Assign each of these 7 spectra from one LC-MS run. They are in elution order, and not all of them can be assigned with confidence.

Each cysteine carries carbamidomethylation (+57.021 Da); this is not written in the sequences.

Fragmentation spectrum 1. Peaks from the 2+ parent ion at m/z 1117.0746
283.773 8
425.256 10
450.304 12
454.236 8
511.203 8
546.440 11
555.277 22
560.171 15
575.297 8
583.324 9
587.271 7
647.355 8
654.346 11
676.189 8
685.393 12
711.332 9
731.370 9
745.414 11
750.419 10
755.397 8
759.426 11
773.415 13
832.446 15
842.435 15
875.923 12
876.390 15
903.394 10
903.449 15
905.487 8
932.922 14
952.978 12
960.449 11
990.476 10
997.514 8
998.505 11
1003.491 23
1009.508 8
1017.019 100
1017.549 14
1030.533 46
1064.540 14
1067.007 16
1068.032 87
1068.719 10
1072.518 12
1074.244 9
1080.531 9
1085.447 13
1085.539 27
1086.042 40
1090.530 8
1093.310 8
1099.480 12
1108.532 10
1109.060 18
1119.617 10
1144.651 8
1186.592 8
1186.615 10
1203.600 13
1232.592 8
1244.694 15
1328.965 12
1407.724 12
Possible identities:
1) SLPSSTVTSETLPSSLSPSVEK - good
Error: -1.2 ppm | Cleavages seen: 6 of 21 | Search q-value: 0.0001 | Protein: Disks large homolog 1 (DLG1, Q12959)
Labelled peaks:
283.773 8 ?
425.256 10 ?
450.304 12 ?
454.236 8 b5-18
511.203 8 ?
546.440 11 ?
555.277 22 b6-18
560.171 15 ?
575.297 8 ?
583.324 9 ?
587.271 7 ?
647.355 8 ?
654.346 11 b7-18
676.189 8 ?
685.393 12 ?
711.332 9 ?
731.370 9 ?
745.414 11 a8
750.419 10 ?
755.397 8 b8-18
759.426 11 y7
773.415 13 b8
832.446 15 ?
842.435 15 b9-18
875.923 12 ?
876.390 15 ?
903.394 10 ?
903.449 15 ?
905.487 8 ?
932.922 14 ?
952.978 12 ?
960.449 11 ?
990.476 10 ?
997.514 8 ?
998.505 11 ?
1003.491 23 ?
1009.508 8 ?
1017.019 100 y20(2+)
1017.549 14 ?
1030.533 46 y10
1064.540 14 y21-18(2+)
1067.007 16 ?
1068.032 87 ?
1068.719 10 ?
1072.518 12 b11-18
1074.244 9 ?
1080.531 9 ?
1085.447 13 ?
1085.539 27 ?
1086.042 40 ?
1090.530 8 b11
1093.310 8 ?
1099.480 12 ?
1108.532 10 ?
1109.060 18 ?
1119.617 10 ?
1144.651 8 ?
1186.592 8 ?
1186.615 10 ?
1203.600 13 b12
1232.592 8 ?
1244.694 15 y12
1328.965 12 ?
1407.724 12 ?

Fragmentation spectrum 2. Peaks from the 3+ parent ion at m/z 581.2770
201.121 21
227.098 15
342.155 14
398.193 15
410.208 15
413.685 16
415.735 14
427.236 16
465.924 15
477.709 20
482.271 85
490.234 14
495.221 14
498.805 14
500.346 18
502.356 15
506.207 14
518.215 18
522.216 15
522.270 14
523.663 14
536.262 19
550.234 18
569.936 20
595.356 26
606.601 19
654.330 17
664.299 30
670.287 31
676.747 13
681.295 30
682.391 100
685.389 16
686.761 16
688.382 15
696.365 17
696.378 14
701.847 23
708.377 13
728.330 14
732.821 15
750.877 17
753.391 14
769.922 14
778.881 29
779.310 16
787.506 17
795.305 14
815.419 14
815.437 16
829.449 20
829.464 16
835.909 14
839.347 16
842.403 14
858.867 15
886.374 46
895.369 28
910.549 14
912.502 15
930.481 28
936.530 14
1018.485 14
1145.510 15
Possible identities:
1) WGPPGGEMTFSIPTHK - fair
Labelled peaks:
201.121 21 ?
227.098 15 ?
342.155 14 ?
398.193 15 ?
410.208 15 ?
413.685 16 ?
415.735 14 ?
427.236 16 ?
465.924 15 ?
477.709 20 ?
482.271 85 y4
490.234 14 ?
495.221 14 ?
498.805 14 ?
500.346 18 ?
502.356 15 ?
506.207 14 ?
518.215 18 ?
522.216 15 ?
522.270 14 y9-18(2+)
523.663 14 ?
536.262 19 ?
550.234 18 ?
569.936 20 ?
595.356 26 y5
606.601 19 ?
654.330 17 ?
664.299 30 ?
670.287 31 ?
676.747 13 ?
681.295 30 b7
682.391 100 y6
685.389 16 ?
686.761 16 ?
688.382 15 ?
696.365 17 ?
696.378 14 ?
701.847 23 ?
708.377 13 ?
728.330 14 ?
732.821 15 ?
750.877 17 ?
753.391 14 ?
769.922 14 ?
778.881 29 ?
779.310 16 ?
787.506 17 ?
795.305 14 ?
815.419 14 ?
815.437 16 ?
829.449 20 ?
829.464 16 y7
835.909 14 ?
839.347 16 ?
842.403 14 ?
858.867 15 ?
886.374 46 ?
895.369 28 b9-18
910.549 14 ?
912.502 15 y8-18
930.481 28 ?
936.530 14 ?
1018.485 14 ?
1145.510 15 ?

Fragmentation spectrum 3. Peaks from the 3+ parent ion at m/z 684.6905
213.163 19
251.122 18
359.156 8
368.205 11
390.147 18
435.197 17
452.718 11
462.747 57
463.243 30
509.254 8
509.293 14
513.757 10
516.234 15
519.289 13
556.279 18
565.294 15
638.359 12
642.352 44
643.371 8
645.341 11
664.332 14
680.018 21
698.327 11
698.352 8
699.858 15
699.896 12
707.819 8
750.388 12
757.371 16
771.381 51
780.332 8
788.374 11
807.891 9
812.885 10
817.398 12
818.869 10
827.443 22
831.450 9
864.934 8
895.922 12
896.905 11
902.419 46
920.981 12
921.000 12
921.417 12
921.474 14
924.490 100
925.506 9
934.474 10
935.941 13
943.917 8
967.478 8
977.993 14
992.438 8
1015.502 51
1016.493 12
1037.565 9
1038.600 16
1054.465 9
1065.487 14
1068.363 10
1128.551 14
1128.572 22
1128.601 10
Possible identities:
1) SRPGMLEMLLPGQPEAVAR - good
Error: -7.8 ppm | Cleavages seen: 5 of 18 | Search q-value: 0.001 | Protein: Glutathione synthetase (GSS, P48637)
Labelled peaks:
213.163 19 ?
251.122 18 ?
359.156 8 ?
368.205 11 ?
390.147 18 ?
435.197 17 ?
452.718 11 ?
462.747 57 y9(2+)
463.243 30 ?
509.254 8 ?
509.293 14 ?
513.757 10 ?
516.234 15 ?
519.289 13 y10(2+)
556.279 18 b10-17(2+)
565.294 15 ?
638.359 12 ?
642.352 44 ?
643.371 8 ?
645.341 11 ?
664.332 14 ?
680.018 21 ?
698.327 11 ?
698.352 8 ?
699.858 15 ?
699.896 12 ?
707.819 8 ?
750.388 12 ?
757.371 16 ?
771.381 51 b7
780.332 8 ?
788.374 11 ?
807.891 9 ?
812.885 10 ?
817.398 12 ?
818.869 10 ?
827.443 22 y8
831.450 9 ?
864.934 8 ?
895.922 12 ?
896.905 11 ?
902.419 46 b8
920.981 12 ?
921.000 12 ?
921.417 12 ?
921.474 14 ?
924.490 100 y9
925.506 9 ?
934.474 10 ?
935.941 13 ?
943.917 8 ?
967.478 8 ?
977.993 14 ?
992.438 8 ?
1015.502 51 b9
1016.493 12 ?
1037.565 9 y10
1038.600 16 ?
1054.465 9 ?
1065.487 14 ?
1068.363 10 ?
1128.551 14 ?
1128.572 22 ?
1128.601 10 b10

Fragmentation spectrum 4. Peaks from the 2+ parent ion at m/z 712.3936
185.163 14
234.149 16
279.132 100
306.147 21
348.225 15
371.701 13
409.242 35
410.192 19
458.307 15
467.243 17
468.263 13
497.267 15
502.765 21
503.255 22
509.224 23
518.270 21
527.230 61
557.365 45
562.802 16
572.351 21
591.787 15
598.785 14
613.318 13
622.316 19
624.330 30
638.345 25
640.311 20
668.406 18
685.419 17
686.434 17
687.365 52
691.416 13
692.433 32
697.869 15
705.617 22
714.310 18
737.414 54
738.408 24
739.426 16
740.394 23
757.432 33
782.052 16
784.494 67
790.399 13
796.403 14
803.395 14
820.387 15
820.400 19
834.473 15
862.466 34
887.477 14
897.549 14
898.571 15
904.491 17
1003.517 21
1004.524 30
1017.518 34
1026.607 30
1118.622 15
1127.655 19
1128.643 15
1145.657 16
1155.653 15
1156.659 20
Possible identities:
1) VIAPENLPPLTPY - tentative
Labelled peaks:
185.163 14 a2
234.149 16 ?
279.132 100 y2
306.147 21 ?
348.225 15 ?
371.701 13 ?
409.242 35 int(PPLT)
410.192 19 ?
458.307 15 ?
467.243 17 ?
468.263 13 ?
497.267 15 ?
502.765 21 ?
503.255 22 ?
509.224 23 ?
518.270 21 ?
527.230 61 ?
557.365 45 ?
562.802 16 ?
572.351 21 ?
591.787 15 ?
598.785 14 ?
613.318 13 ?
622.316 19 ?
624.330 30 b6
638.345 25 ?
640.311 20 ?
668.406 18 ?
685.419 17 ?
686.434 17 ?
687.365 52 y6
691.416 13 ?
692.433 32 ?
697.869 15 ?
705.617 22 ?
714.310 18 ?
737.414 54 b7
738.408 24 ?
739.426 16 ?
740.394 23 ?
757.432 33 ?
782.052 16 ?
784.494 67 ?
790.399 13 ?
796.403 14 ?
803.395 14 ?
820.387 15 ?
820.400 19 ?
834.473 15 b8
862.466 34 ?
887.477 14 ?
897.549 14 ?
898.571 15 ?
904.491 17 ?
1003.517 21 ?
1004.524 30 ?
1017.518 34 ?
1026.607 30 ?
1118.622 15 ?
1127.655 19 ?
1128.643 15 ?
1145.657 16 b11
1155.653 15 ?
1156.659 20 ?

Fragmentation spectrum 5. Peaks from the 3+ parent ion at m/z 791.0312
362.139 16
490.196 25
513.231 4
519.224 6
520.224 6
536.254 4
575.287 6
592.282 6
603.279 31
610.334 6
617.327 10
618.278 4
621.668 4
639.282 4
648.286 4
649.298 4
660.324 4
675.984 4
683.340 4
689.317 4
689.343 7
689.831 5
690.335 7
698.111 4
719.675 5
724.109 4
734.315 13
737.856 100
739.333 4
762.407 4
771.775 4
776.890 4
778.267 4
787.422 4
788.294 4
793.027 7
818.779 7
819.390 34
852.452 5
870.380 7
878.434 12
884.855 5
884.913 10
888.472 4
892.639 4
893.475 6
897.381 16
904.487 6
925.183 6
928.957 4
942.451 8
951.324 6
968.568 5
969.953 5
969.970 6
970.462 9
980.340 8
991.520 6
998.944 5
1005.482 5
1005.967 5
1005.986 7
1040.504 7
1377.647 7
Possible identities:
1) DVM[Oxidation]AGLMYPPPLYDAHELWH - good
Error: -4.0 ppm | Cleavages seen: 8 of 19 | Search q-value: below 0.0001 | Protein: Annexin A10 (ANXA10, Q9UJ72)
Labelled peaks:
362.139 16 b3
490.196 25 b5
513.231 4 ?
519.224 6 ?
520.224 6 ?
536.254 4 ?
575.287 6 a6
592.282 6 y9(2+)
603.279 31 b6
610.334 6 ?
617.327 10 ?
618.278 4 ?
621.668 4 ?
639.282 4 ?
648.286 4 ?
649.298 4 ?
660.324 4 ?
675.984 4 ?
683.340 4 int(PPPLYD)
689.317 4 ?
689.343 7 y11(2+)
689.831 5 ?
690.335 7 ?
698.111 4 ?
719.675 5 ?
724.109 4 ?
734.315 13 b7
737.856 100 y12(2+)
739.333 4 ?
762.407 4 ?
771.775 4 ?
776.890 4 ?
778.267 4 ?
787.422 4 ?
788.294 4 ?
793.027 7 ?
818.779 7 ?
819.390 34 y13(2+)
852.452 5 ?
870.380 7 ?
878.434 12 ?
884.855 5 ?
884.913 10 y14(2+)
888.472 4 ?
892.639 4 ?
893.475 6 ?
897.381 16 b8
904.487 6 ?
925.183 6 ?
928.957 4 ?
942.451 8 ?
951.324 6 ?
968.568 5 ?
969.953 5 ?
969.970 6 y16(2+)
970.462 9 ?
980.340 8 ?
991.520 6 ?
998.944 5 ?
1005.482 5 y17(2+)
1005.967 5 ?
1005.986 7 y17(2+) M+1
1040.504 7 ?
1377.647 7 y11

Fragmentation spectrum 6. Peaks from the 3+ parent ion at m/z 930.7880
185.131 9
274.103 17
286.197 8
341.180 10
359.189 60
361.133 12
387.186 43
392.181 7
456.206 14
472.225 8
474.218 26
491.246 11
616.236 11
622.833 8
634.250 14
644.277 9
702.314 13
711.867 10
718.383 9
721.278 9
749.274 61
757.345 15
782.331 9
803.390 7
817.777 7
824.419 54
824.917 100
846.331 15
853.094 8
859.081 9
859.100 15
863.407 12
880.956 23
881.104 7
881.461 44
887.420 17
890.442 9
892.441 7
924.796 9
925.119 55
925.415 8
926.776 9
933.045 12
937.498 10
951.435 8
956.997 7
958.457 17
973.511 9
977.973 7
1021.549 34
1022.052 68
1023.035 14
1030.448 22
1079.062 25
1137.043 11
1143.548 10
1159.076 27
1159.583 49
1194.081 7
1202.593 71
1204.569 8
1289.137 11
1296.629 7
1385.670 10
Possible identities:
1) DTGISCDPALLPEPNHVMLNHLYAL - good
Error: -3.4 ppm | Cleavages seen: 9 of 24 | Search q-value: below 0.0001 | Protein: 5'-AMP-activated protein kinase subunit beta-1 (PRKAB1, Q9Y478)
Labelled peaks:
185.131 9 ?
274.103 17 b3
286.197 8 ?
341.180 10 ?
359.189 60 a4
361.133 12 ?
387.186 43 b4
392.181 7 ?
456.206 14 b5-18
472.225 8 ?
474.218 26 b5
491.246 11 ?
616.236 11 b6-18
622.833 8 ?
634.250 14 b6
644.277 9 ?
702.314 13 ?
711.867 10 ?
718.383 9 ?
721.278 9 a7
749.274 61 b7
757.345 15 ?
782.331 9 ?
803.390 7 ?
817.777 7 ?
824.419 54 y14(2+)
824.917 100 y14(2+) M+1
846.331 15 b8
853.094 8 ?
859.081 9 ?
859.100 15 ?
863.407 12 ?
880.956 23 y15(2+)
881.104 7 ?
881.461 44 y15(2+) M+1
887.420 17 ?
890.442 9 ?
892.441 7 ?
924.796 9 parent-18(3+)
925.119 55 parent-17(3+)
925.415 8 ?
926.776 9 ?
933.045 12 ?
937.498 10 y16(2+)
951.435 8 ?
956.997 7 ?
958.457 17 ?
973.511 9 ?
977.973 7 ?
1021.549 34 y18(2+)
1022.052 68 y18(2+) M+1
1023.035 14 ?
1030.448 22 b10
1079.062 25 y19(2+)
1137.043 11 ?
1143.548 10 ?
1159.076 27 y20(2+)
1159.583 49 y20(2+) M+1
1194.081 7 y21-17(2+)
1202.593 71 y21(2+)
1204.569 8 b22-17(2+)
1289.137 11 ?
1296.629 7 ?
1385.670 10 ?

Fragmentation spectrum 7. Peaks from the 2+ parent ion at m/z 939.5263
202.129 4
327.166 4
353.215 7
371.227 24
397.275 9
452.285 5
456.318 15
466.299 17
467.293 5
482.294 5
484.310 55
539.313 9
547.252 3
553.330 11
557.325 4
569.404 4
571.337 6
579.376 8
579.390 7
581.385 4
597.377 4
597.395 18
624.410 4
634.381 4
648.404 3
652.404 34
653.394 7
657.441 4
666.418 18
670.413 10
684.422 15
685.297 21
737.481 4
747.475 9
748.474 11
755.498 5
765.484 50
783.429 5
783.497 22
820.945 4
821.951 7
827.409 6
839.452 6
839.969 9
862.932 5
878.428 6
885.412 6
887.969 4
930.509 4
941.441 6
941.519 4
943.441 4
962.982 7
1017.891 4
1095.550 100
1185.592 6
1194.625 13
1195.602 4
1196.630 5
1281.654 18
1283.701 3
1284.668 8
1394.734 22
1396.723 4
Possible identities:
1) SILGIISVPLSIGYCASK - good
Error: +2.6 ppm | Cleavages seen: 8 of 17 | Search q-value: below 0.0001 | Protein: Dehydrogenase/reductase SDR family member 7 (DHRS7, Q9Y394)
Labelled peaks:
202.129 4 ?
327.166 4 ?
353.215 7 b4-18
371.227 24 b4
397.275 9 ?
452.285 5 ?
456.318 15 a5
466.299 17 b5-18
467.293 5 ?
482.294 5 ?
484.310 55 b5
539.313 9 ?
547.252 3 ?
553.330 11 ?
557.325 4 ?
569.404 4 a6
571.337 6 ?
579.376 8 ?
579.390 7 b6-18
581.385 4 ?
597.377 4 ?
597.395 18 b6
624.410 4 ?
634.381 4 ?
648.404 3 ?
652.404 34 ?
653.394 7 ?
657.441 4 ?
666.418 18 b7-18
670.413 10 ?
684.422 15 b7
685.297 21 y6
737.481 4 ?
747.475 9 ?
748.474 11 ?
755.498 5 a8
765.484 50 b8-18
783.429 5 ?
783.497 22 b8
820.945 4 ?
821.951 7 ?
827.409 6 ?
839.452 6 y16(2+)
839.969 9 ?
862.932 5 ?
878.428 6 ?
885.412 6 y8
887.969 4 ?
930.509 4 parent-18(2+)
941.441 6 ?
941.519 4 ?
943.441 4 ?
962.982 7 ?
1017.891 4 ?
1095.550 100 y10
1185.592 6 ?
1194.625 13 y11
1195.602 4 ?
1196.630 5 ?
1281.654 18 y12
1283.701 3 ?
1284.668 8 ?
1394.734 22 y13
1396.723 4 ?

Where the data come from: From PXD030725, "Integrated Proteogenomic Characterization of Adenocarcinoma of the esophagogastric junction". Sample from Homo sapiens. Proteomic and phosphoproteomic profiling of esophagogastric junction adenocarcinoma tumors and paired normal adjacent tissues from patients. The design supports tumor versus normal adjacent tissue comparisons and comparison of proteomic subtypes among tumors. Conditions of this sample: material: esophagogastric junction tissue. Protein cleavage by trypsin. Measured on autoflex.